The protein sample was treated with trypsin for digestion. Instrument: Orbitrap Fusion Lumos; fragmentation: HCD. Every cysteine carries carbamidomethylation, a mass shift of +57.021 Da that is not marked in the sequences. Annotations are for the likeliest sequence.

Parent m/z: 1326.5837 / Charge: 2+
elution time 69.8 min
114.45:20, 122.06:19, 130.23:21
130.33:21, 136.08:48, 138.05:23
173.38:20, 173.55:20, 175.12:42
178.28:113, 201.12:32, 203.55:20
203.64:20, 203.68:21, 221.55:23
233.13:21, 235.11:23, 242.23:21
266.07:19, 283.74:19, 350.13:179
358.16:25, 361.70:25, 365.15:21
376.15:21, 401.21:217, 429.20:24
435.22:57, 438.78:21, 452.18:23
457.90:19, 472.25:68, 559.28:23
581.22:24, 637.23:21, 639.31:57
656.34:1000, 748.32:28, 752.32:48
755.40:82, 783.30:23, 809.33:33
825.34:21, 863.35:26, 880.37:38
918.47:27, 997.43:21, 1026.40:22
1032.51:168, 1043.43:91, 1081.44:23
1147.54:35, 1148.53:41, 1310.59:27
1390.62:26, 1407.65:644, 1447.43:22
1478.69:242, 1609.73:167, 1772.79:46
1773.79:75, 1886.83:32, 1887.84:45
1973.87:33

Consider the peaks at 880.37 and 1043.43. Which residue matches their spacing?
The two peaks differ by 163.06; this matches tyrosine (Y), residue mass 163.06.

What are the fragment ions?
175.12 (y1 +R), 401.21 (y3 +PE), 472.25 (y4 +A), 559.28 (y5 +S), 656.34 (y6 +P), 755.40 (y7 +V), 918.47 (y8 +Y), 1032.51 (y9 +N), 1147.54 (y10 +D), 1310.59 (y11 +Y), 1407.65 (y12 +P), 1478.69 (y13 +A), 1609.73 (y14 +M), 1772.79 (y15 +Y), 1886.83 (y16 +N), 1973.87 (y17 +S), 235.11 (b2 +YA), 350.13 (b3 +D), 880.37 (b8), 1043.43 (b9 +Y), 639.31 (y6-17), 1390.62 (y12-17), 748.32 (b7-18), 1026.40 (b9-17), 358.16 (int. DIE), 365.15 (int. SNY), 376.15 (int. PYD), 429.20 (int. ADIE), 452.18 (int. SSNY), 752.32 (int. PYDNYV), 136.08 (Y immonium), 1773.79 (y15+i), 1887.84 (y16+i)

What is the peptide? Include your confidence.
YADIESSNYMAPYDNYVPSAPER (near certain, 99%)

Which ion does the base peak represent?
The peak at m/z 656.34 is the ion y6, which here means the last 6 residues (PSAPER), charge 1+.

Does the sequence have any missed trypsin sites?
No missed sites.

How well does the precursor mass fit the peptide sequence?
+1.6 ppm, based on a calculated m/z of 1326.5816.